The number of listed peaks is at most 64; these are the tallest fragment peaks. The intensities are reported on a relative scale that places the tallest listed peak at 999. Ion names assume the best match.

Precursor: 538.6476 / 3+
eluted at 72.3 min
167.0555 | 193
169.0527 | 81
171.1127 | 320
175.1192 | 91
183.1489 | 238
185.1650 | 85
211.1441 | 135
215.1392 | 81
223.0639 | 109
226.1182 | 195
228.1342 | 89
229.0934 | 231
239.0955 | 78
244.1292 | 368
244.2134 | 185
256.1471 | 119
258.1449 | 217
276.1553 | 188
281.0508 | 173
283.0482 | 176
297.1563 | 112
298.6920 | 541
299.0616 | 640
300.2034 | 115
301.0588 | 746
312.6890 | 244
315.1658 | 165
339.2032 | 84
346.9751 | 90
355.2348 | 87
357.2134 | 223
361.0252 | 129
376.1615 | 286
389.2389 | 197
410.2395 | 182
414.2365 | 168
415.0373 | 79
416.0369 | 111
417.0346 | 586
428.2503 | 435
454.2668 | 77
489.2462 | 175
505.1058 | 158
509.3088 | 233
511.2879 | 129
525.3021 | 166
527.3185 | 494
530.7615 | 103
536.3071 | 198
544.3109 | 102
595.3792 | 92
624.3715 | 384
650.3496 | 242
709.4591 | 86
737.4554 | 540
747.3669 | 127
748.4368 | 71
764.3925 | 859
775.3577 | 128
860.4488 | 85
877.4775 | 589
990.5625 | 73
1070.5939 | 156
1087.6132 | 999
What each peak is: 276.1553 y2 +EK | 389.2389 y3 +L | 536.3071 y4 +F | 650.3496 y5 +N | 764.3925 y6 +N | 877.4775 y7 +I | 990.5625 y8 +I | 1087.6132 y9 +P | 544.3109 y9++ | 171.1127 b2 +VA | 414.2365 b4 +DK | 527.3185 b5 +I | 624.3715 b6 +P | 312.6890 b6++ | 737.4554 b7 +I | 747.3669 y6-NH3 | 860.4488 y7-NH3 | 1070.5939 y9-NH3 | 509.3088 b5-H2O | 258.1449 a3 | 709.4591 a7 | 183.1489 int(IP-CO) | 211.1441 int(IP) | 228.1342 int(IN) | 229.0934 int(NN) | 244.1292 int(DK) | 315.1658 int(ADK) | 357.2134 int(DKI) | 376.1615 int(NNF) | 428.2503 int(ADKI) | 454.2668 int(DKIP) | 489.2462 int(INNF)
Match: VADKIPIINNFLEK
ID confidence: confident
Next best: none
Chemical formula: C75H124N18O21
Calculated mass: 1612.9188 Da
Mass error: +1.3 ppm
Bonds covered: 10 of 13
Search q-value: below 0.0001
Protein match: Phosphoglycerate kinase (EHI_188180, C4M192)
Neutral mass: 1612.921 Da
Order taken from the database: V1-A2, D3-K4, E13-K14

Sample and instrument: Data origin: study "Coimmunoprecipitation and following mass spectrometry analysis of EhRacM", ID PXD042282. organism=Entamoeba histolytica HM-1:IMSS. Recorded for this sample: strain: HM-1:IMSS; material: trophozoites; genotype: HA-EhRacM overexpression; treatment: DSP crosslinking; medium: BIS medium; extract: anti-HA co-immunoprecipitation eluate. Digestion enzyme: trypsin. Which instrument? Orbitrap Fusion Lumos.